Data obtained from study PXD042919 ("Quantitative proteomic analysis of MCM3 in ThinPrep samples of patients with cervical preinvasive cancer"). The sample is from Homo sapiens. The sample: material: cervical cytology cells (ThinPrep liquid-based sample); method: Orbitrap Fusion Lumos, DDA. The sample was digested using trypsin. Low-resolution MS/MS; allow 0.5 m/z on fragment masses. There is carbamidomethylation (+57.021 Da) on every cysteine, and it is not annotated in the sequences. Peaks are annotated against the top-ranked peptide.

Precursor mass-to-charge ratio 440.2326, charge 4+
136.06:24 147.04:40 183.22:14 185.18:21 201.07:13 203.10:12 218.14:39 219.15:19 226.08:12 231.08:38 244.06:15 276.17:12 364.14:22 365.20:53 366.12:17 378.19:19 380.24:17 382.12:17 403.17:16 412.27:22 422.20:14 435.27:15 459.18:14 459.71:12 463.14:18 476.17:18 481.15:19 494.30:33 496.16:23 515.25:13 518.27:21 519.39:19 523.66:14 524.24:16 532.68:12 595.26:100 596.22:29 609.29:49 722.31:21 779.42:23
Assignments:
147.04  y1 +K
218.14  y2 +A
365.20  y3 +F
183.22  y3^2
494.30  y4 +E
595.26  y5 +T
412.27  y7^2 +EV
382.12  b3 +EDH
481.15  b4 +V
609.29  b5 +K
722.31  b6 +L
532.68  b9^2 +VNE
201.07  y2-17
364.14  b3-18
463.14  b4-18
366.12  y3 M+1
596.22  y5 M+1
Proposed peptide: EDHVKLVNEVTEFAK
Probability: 99%
Alternative assignments: n/a
Modified residues: none; Formula: C78H124N20O26; Bond coverage: 11 of 14; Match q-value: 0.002; Source protein: Albumin (ALB, P02768); Protein positions: 61-75; Species: Homo sapiens; Peptide ends: one end was not made by the enzyme; Residues whose order the peaks leave open: E1-H3, V7-N8